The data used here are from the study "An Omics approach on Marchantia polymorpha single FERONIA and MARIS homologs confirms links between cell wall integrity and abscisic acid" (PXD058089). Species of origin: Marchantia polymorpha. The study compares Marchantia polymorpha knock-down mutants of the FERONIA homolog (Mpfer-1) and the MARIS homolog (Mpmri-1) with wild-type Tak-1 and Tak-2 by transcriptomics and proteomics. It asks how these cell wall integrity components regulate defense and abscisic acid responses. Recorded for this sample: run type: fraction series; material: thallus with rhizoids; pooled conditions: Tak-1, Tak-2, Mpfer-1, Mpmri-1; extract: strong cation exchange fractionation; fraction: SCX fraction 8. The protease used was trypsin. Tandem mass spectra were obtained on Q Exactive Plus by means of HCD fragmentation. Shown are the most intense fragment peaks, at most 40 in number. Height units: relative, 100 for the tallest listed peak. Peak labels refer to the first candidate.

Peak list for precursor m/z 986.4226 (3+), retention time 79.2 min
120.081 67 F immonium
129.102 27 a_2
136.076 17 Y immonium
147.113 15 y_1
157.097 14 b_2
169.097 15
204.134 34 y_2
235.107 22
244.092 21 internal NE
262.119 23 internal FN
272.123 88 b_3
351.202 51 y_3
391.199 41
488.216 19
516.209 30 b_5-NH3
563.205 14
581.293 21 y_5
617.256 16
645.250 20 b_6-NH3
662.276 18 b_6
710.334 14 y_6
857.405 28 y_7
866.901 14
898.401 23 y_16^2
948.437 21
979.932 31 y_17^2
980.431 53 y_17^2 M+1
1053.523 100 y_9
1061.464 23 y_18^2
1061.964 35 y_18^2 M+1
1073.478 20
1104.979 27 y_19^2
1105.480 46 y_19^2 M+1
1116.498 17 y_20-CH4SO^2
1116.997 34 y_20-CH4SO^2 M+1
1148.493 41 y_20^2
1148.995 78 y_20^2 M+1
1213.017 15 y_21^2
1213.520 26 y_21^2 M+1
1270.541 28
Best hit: VGDFNESSYYM(ox)EGNTGHPVFETEFGK
Confidence: confident
Modified residues: oxidation on M11
Explained intensity: 83%
Cleavages seen: 15 of 25
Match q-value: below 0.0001